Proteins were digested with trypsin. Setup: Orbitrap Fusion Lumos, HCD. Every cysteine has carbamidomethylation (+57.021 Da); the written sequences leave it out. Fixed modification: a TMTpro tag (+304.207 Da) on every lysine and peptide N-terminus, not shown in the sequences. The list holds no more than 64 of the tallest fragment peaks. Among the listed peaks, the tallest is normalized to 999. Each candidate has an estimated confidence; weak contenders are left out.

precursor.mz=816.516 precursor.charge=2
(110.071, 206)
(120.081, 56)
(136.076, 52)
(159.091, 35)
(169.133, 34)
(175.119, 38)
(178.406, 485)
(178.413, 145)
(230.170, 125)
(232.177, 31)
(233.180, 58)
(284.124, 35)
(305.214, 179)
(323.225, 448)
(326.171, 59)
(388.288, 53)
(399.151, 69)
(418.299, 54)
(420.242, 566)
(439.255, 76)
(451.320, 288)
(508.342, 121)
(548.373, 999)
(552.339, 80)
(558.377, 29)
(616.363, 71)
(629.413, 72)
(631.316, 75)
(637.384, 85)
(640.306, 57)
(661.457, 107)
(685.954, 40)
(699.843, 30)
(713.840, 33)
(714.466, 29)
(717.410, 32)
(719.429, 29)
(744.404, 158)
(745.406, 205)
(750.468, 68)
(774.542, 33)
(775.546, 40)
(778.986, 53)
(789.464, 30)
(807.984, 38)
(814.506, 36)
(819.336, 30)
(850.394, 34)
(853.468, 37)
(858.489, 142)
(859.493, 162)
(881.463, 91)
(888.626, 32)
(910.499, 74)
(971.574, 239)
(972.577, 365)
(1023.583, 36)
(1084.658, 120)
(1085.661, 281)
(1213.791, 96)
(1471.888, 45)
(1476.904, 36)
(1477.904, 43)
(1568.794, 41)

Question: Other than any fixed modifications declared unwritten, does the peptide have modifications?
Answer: None to report.

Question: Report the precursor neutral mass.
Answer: 1631.017 Da, found by subtracting 1.00728 from the m/z and multiplying the difference by 2.

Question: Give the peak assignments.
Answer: 548.373 is y2; 420.242 is b1; 451.320 is y1; 971.574 is b6; 745.406 is b4; 305.214 is intact tag; 858.489 is b5; 1084.658 is b7; 661.457 is y3; 552.339 is internal PVEIL; 439.255 is internal PVEI; 616.363 is b3; 326.171 is internal PVE; 774.542 is y4; 717.410 is a4; 558.377 is y7++

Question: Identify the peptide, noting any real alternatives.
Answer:
  DPVEILIPK, 99%

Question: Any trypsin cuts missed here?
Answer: It has none.

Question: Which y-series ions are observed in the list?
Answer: y1, y2, y3, y4 and y7.

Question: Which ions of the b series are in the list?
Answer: b1, b3, b4, b5, b6 and b7.